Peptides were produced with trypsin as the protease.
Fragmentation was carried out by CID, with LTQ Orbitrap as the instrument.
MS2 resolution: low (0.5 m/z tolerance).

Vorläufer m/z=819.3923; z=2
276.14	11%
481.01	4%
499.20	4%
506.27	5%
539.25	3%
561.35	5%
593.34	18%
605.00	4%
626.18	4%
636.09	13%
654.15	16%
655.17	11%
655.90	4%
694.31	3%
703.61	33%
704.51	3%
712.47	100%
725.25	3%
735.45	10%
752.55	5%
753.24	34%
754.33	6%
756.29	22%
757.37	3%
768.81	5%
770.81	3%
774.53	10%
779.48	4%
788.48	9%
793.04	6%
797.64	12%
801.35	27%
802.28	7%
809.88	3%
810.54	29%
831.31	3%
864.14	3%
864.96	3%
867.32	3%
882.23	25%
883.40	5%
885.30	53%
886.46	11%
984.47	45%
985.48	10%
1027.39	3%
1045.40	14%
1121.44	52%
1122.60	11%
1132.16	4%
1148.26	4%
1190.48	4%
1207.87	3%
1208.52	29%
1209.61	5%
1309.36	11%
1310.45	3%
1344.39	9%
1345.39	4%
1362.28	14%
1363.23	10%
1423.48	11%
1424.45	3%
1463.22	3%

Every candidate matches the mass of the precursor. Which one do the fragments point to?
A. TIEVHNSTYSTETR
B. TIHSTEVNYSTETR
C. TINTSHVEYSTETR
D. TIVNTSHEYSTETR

C: TINTSHVEYSTETR.

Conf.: 0.99
Matched peaks: {"y12 2+": 712.47, "y7": 885.30, "y9": 1121.44, "y8": 984.47, "b7": 753.24, "precursor-H2O 2+": 810.54, "y10": 1208.52, "b8": 882.23, "y6": 756.29, "y5": 593.34, "b6": 654.15, "b9": 1045.40, "b12": 1362.28, "b6-H2O": 636.09, "y12": 1423.48, "y2": 276.14, "y11": 1309.36, "y7 isotope": 886.46, "y9 isotope": 1122.60, "b12 isotope": 1363.23, "b7-H2O": 735.45, "y8 isotope": 985.48, "b12-H2O": 1344.39, "b7 isotope": 754.33, "y9 2+": 561.35, "y13 2+": 768.81, "b8 isotope": 883.40, "y10 isotope": 1209.61, "y4": 506.27, "a6": 626.18, "b5-H2O": 499.20, "y10-H2O": 1190.48, "y11 isotope": 1310.45, "a7": 725.25, "y6 isotope": 757.37, "y7-H2O": 867.32, "y12 isotope": 1424.45, "b9-H2O": 1027.39}